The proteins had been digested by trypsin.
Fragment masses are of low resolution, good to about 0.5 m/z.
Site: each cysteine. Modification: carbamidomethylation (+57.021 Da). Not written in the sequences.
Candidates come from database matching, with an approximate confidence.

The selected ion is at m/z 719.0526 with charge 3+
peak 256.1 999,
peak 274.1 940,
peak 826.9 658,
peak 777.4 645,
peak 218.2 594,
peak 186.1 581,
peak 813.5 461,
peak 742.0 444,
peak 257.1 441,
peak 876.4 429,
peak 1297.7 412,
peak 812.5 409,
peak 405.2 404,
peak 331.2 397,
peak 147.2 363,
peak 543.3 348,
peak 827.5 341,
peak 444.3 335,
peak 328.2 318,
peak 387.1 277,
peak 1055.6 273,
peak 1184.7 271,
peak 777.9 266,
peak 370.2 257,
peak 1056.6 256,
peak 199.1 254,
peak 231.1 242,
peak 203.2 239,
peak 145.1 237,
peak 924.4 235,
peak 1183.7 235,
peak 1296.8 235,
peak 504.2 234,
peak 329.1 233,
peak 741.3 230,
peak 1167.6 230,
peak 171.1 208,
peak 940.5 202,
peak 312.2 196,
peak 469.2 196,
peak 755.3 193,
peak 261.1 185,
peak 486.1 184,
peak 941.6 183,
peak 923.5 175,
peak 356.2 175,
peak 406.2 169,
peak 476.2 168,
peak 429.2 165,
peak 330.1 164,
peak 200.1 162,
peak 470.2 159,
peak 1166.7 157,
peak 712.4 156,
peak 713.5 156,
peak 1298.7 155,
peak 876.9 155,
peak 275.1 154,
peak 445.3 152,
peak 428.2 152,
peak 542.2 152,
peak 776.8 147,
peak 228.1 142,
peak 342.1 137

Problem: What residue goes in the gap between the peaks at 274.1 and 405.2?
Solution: The interval measures 131.1 and matches methionine (M), residue mass 131.0.

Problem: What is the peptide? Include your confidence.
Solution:
1. GSEMVVAGKLQDQGPDVLLAK - confident

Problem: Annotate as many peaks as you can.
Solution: 256.1 is b3-H2O | 274.1 is b3 | 826.9 is y16 2+ | 777.4 is y15 2+ | 218.2 is y2 | 876.4 is y17 2+ | 812.5 is y8 | 405.2 is b4 | 331.2 is y3 | 147.2 is y1 | 543.3 is y5 | 444.3 is y4 | 387.1 is b4-H2O | 1055.6 is y10 | 145.1 is b2 | 1183.7 is y11 | 1296.8 is y12 | 504.2 is b5 | 741.3 is y14 2+ | 940.5 is y9 | 755.3 is y7 | 923.5 is y9-NH3 | 476.2 is a5